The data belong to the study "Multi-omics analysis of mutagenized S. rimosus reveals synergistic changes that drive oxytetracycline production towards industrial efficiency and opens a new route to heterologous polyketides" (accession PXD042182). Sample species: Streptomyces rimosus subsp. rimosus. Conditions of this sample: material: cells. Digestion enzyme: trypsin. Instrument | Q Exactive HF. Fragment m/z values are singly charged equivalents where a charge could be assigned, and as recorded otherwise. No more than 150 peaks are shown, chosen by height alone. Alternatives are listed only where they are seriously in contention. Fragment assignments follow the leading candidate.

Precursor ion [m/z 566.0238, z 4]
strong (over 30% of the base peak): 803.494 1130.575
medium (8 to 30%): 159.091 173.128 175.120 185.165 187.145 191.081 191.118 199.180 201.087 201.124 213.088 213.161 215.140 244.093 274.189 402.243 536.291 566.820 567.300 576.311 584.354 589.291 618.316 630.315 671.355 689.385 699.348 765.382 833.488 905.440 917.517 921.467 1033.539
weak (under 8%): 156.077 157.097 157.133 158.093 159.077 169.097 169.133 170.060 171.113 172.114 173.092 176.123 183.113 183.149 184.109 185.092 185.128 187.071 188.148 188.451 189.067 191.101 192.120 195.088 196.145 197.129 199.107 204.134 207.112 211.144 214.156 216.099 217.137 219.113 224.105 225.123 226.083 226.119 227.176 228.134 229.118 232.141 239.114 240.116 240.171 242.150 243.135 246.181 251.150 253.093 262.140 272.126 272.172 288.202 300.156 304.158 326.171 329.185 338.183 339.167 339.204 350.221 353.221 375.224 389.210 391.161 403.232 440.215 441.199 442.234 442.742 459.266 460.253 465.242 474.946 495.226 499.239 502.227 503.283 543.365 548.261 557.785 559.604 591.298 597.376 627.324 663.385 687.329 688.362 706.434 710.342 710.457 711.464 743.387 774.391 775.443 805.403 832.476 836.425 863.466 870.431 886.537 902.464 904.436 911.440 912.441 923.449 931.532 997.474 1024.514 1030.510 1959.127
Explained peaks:
a(2)+: 185.165
b(2)+: 213.161
y(2)+: 262.140
b(3)+: 350.221
y(3)+: 375.224
b(4)+: 465.242
y(4)+: 503.283
b(5)+: 536.291
y(5)+: 618.316
a(6)+: 671.355
b(6)+: 699.348
y(6)+: 765.382
y(7)+: 836.425
y(8)-H2O+: 905.440
b(8)+: 911.440
b(8)+ isotope: 912.441
y(8)+: 923.449
b(9)+: 1024.514
Ranking: {"VLHDAYPDLNEASAFDQIDK": "99%"}
Modified residues: none | Elemental formula: C100H149N25O35 | Theoretical neutral mass: 2260.0648 Da | Error: +0.6 ppm | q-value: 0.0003 | Protein match: Elongation factor Tu (tuf2, A0ABY3Z539) | Position in protein: 35-54 | Order not shown by the fragments: V1-L2, P7-D8, N10-A12, D19-K20